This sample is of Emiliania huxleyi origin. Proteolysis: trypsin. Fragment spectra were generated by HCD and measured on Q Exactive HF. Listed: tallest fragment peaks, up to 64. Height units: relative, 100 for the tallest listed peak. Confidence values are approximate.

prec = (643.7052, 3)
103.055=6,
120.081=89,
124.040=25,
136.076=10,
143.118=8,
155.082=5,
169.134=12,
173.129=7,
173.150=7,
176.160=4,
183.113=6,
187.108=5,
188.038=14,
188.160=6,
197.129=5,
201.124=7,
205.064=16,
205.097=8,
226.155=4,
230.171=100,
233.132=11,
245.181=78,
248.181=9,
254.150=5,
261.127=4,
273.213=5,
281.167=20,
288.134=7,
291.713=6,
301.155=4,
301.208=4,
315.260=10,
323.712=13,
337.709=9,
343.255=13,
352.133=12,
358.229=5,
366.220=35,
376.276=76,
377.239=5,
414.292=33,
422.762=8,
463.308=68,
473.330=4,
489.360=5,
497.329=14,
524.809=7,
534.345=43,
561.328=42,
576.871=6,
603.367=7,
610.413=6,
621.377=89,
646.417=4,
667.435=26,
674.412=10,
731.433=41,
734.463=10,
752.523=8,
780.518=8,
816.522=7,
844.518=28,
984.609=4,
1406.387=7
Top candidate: [TMT6plex]-LAM[Oxidation]IGIFGM[Oxidation]ISASK[TMT6plex]
ID confidence: 99%
Could also be: none close
Mods: a TMT 6/10/11-plex tag on the N-terminus, oxidation on M3, oxidation on M9 and a TMT 6/10/11-plex tag on K14
Calculated monoisotopic mass: 1928.0881 Da
Error: +3.0 ppm
Share of listed intensity explained: 69%
Bonds covered: 11 of 13
Neutral mass: 1928.094 Da
Residues the ladder does not order: F7-M9
Identified fragments: 120.081 [imm(F)], 173.129 [int. IS-CO], 183.113 [int. IS-H2O], 201.124 [int. IS], 205.064 [int. GM[Oxidation]], 205.097 [int. FG], 230.171 [cleaved tag], 233.132 [int. M[Oxidation]I-CO], 261.127 [int. M[Oxidation]I], 315.260 [a1], 343.255 [b1], 352.133 [int. FGM[Oxidation]], 376.276 [y1], 414.292 [b2], 463.308 [y2], 497.329 [b3-CH4SO], 534.345 [y3], 561.328 [b3], 603.367 [y4-H2O], 610.413 [b4-CH4SO], 621.377 [y4], 646.417 [a4], 667.435 [b5-CH4SO], 674.412 [b4], 731.433 [b5], 734.463 [y5], 780.518 [b6-CH4SO], 816.522 [a6], 844.518 [b6], 984.609 [b8-CH4SO]